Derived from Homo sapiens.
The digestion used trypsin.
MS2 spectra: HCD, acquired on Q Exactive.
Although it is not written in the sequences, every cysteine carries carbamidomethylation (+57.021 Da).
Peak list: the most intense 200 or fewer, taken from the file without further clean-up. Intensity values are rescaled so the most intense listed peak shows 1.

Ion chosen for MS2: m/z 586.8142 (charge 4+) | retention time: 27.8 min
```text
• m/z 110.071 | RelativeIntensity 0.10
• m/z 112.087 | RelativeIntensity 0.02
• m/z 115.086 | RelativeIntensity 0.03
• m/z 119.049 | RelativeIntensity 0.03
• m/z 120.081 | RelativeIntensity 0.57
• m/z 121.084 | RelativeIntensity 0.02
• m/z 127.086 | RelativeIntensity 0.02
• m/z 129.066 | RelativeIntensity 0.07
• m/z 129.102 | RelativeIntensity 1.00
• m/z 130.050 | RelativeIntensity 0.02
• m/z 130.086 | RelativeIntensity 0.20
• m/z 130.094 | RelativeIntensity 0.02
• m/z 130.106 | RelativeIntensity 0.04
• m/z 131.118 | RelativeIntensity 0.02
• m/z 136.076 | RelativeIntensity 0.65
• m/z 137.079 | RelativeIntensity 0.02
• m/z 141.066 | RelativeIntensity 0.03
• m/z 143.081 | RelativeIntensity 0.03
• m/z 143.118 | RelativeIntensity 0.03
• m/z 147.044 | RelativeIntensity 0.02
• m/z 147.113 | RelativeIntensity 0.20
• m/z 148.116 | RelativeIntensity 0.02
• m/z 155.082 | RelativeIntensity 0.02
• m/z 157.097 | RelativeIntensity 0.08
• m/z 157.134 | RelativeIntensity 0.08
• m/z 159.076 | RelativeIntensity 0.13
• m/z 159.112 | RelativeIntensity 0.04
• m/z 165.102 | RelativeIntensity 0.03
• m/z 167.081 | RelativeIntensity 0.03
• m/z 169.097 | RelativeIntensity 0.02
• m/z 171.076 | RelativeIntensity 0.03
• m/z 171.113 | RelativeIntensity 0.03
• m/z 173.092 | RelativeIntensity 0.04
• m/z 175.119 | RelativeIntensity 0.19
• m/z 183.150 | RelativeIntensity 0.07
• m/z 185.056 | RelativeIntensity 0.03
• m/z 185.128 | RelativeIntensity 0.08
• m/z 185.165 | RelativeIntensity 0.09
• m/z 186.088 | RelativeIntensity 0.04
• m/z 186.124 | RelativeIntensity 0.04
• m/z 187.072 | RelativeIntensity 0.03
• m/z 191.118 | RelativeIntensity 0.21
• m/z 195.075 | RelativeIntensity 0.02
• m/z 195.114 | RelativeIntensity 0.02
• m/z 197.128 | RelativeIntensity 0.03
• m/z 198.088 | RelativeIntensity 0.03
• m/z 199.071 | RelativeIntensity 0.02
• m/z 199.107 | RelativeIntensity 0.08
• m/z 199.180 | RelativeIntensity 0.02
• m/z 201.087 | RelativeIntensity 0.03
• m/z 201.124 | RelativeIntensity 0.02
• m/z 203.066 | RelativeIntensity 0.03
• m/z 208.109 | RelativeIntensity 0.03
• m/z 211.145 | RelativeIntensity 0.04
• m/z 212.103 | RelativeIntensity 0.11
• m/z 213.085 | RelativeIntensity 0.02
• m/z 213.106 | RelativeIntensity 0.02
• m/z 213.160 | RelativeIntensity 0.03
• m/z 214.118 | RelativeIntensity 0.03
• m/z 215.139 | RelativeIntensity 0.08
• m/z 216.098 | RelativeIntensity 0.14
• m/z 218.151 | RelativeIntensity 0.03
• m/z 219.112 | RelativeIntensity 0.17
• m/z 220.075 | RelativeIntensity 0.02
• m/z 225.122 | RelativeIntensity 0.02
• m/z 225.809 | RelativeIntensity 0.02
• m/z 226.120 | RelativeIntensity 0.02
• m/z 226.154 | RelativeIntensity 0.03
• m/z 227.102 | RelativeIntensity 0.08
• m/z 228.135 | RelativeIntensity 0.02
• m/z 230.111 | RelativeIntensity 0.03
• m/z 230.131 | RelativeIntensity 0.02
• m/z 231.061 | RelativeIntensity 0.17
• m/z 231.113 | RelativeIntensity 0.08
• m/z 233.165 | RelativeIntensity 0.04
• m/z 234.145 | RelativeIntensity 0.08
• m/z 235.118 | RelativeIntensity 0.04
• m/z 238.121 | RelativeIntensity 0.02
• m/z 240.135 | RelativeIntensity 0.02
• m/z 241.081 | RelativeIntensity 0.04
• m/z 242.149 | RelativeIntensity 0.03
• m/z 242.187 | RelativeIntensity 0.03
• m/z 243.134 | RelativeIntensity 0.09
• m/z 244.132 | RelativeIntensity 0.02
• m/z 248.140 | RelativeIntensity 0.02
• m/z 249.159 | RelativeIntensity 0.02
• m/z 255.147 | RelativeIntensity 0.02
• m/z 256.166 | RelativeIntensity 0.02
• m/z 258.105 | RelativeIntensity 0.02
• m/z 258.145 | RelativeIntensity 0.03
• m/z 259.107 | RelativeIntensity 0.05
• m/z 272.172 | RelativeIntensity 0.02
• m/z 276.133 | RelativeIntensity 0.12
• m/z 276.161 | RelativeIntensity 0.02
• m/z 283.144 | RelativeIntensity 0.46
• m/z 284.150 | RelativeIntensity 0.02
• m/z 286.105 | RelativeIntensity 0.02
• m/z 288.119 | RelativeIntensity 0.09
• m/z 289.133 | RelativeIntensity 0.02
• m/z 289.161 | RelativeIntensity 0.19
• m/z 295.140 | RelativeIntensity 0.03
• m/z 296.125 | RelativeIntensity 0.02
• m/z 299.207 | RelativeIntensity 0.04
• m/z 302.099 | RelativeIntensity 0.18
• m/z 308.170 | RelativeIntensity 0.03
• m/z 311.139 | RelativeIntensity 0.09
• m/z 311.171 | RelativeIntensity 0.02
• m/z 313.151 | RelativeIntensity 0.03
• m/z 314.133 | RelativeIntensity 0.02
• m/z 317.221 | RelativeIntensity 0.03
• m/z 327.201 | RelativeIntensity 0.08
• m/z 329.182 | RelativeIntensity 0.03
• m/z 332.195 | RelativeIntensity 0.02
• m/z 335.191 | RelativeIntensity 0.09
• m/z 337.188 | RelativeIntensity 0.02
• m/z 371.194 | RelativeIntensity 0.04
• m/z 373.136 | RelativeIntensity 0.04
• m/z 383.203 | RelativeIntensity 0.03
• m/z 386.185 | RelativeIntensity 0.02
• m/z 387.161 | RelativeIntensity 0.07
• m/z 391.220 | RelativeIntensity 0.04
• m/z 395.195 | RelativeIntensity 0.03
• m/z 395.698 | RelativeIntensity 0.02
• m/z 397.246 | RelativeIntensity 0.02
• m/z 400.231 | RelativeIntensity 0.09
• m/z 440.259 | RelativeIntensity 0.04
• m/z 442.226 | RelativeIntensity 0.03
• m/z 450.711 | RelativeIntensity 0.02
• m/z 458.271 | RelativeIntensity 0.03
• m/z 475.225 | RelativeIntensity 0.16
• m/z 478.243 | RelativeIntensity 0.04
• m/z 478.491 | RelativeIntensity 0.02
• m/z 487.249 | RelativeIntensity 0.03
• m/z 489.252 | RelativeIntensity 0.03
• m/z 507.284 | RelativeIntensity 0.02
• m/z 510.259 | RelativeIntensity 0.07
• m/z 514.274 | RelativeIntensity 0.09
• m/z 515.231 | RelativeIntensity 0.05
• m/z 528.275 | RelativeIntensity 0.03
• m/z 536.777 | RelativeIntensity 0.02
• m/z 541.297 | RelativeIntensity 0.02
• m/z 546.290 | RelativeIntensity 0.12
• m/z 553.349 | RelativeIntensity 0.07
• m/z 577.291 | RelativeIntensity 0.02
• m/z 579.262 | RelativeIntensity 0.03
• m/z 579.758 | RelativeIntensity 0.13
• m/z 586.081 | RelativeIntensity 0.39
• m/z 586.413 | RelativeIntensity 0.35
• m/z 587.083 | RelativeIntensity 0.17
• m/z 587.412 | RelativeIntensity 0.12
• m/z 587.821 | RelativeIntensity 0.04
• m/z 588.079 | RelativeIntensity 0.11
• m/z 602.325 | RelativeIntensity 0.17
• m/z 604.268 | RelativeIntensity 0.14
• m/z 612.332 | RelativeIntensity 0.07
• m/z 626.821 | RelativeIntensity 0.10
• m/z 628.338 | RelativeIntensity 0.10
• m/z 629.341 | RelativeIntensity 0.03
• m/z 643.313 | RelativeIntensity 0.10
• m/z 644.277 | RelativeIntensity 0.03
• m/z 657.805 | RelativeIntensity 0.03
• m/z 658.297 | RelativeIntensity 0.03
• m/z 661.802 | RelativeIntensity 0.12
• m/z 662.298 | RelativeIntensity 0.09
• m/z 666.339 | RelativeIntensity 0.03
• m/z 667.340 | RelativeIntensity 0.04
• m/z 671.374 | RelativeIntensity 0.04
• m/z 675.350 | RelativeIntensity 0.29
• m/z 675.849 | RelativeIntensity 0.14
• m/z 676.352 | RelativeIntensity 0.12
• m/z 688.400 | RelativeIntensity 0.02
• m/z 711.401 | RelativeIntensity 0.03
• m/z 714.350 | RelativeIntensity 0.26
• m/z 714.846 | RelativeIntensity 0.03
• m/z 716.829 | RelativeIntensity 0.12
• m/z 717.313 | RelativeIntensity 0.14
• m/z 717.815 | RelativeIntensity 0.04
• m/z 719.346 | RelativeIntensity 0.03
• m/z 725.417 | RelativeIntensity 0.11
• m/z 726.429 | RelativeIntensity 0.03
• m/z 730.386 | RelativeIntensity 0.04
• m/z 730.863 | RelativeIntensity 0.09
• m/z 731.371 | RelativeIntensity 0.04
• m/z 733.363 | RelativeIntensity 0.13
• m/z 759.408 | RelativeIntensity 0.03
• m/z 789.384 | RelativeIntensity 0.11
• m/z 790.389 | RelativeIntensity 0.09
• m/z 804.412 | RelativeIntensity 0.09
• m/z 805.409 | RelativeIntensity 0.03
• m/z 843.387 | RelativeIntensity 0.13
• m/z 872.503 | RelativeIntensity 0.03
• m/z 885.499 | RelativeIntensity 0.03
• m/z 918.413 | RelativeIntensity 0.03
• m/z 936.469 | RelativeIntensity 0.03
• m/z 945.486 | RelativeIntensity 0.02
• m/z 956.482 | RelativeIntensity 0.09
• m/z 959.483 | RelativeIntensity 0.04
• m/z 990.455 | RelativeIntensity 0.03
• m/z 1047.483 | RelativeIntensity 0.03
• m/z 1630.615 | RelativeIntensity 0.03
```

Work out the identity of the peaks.
147.113 y(1) +K
234.145 y(2) +S
335.191 y(3) +T
225.122 y(4)++ +N
546.290 y(5) +P
959.483 y(9)
626.821 y(11)++ +HR
675.350 y(12)++ +P
157.097 b(1) +(carb)-L
214.118 b(2) +G
327.201 b(3) +I
130.086 y(1)-NH3
528.275 y(5)-H2O
666.339 y(12)-H2O++
730.863 y(13)-NH3++
936.469 y(17)-H2O++
332.195 b(6)-H2O++
129.102 a(1)
186.124 a(2)
299.207 a(3)
295.140 int TNP-H2O
296.125 int PES-H2O
313.151 int TNP
314.133 int PES
391.220 int PHR
442.226 int KPES
110.071 immonium H
112.087 immonium R-NH3
148.116 y(1) M+1
675.849 y(12)++ M+1
676.352 y(12)++ M+2
731.371 y(13)-NH3++ M+1

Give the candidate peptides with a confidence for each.
(carb)-LGIKPESVQPHRPTTNPNTSK (confidence 0.85)

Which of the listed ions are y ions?
y1, y2, y3, y4, y5, y9, y11 and y12.

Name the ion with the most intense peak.
The ion observed at m/z 129.102 is a(1). It represents the first residue (L), charge 1+, minus CO.

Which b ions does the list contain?
b1, b2 and b3.

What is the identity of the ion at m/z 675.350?
The ion y(12)++ accounts for m/z 675.350: the last 12 residues (PHRPTTNPNTSK), charge 2+.